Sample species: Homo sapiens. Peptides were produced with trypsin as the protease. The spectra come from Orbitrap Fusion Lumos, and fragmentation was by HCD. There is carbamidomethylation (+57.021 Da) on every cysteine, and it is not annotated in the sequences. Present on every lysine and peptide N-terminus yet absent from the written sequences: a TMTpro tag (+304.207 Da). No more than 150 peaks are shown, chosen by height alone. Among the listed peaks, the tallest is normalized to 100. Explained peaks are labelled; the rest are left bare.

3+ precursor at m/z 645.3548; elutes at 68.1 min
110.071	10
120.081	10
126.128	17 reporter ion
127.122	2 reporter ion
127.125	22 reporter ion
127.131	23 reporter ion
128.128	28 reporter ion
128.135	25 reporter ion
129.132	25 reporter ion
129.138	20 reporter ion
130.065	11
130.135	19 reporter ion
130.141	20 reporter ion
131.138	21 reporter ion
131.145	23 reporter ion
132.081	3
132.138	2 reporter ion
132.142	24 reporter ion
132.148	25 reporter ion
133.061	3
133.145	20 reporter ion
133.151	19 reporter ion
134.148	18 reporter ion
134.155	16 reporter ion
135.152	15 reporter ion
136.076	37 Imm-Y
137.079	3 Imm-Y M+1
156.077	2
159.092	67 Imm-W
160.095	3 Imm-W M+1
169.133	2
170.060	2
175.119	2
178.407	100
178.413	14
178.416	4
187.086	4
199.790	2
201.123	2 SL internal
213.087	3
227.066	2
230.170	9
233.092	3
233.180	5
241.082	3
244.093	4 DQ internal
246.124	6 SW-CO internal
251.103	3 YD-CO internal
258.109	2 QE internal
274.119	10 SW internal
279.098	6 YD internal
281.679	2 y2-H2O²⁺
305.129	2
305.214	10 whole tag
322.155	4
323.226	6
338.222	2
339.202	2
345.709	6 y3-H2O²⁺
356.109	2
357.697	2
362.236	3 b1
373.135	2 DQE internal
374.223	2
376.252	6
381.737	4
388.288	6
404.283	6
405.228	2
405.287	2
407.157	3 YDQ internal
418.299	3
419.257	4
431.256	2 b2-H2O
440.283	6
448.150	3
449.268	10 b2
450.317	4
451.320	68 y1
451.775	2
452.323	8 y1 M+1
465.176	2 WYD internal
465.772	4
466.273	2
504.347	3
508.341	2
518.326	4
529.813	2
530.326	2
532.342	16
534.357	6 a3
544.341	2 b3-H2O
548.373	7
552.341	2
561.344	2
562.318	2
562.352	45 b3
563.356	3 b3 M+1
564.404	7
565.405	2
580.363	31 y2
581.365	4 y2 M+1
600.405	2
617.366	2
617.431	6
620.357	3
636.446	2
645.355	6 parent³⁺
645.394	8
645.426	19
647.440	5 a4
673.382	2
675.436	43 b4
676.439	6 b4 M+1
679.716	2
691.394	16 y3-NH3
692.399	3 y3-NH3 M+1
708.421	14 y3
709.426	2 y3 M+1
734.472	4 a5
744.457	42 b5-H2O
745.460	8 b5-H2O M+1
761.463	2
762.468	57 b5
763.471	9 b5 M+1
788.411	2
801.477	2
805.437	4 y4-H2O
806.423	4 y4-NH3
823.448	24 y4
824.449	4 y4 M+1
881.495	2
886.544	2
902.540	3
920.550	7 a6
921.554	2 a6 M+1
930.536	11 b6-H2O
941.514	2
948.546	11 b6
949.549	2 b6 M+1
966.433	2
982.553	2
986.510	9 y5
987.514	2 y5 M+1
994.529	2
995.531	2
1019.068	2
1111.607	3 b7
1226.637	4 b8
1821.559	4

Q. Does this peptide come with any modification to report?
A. The answer is no.

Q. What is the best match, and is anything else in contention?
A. GSLLSWYDQEK 0.99

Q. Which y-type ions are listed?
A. y1, y2, y3, y4 and y5.

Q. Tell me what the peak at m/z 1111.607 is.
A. m/z 1111.607 = b7; the first 7 residues (GSLLSWY), charge 1+.

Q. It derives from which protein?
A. Adenine DNA glycosylase (MUTYH, Q9UIF7), residues 95 to 105.

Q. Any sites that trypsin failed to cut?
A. No missed sites.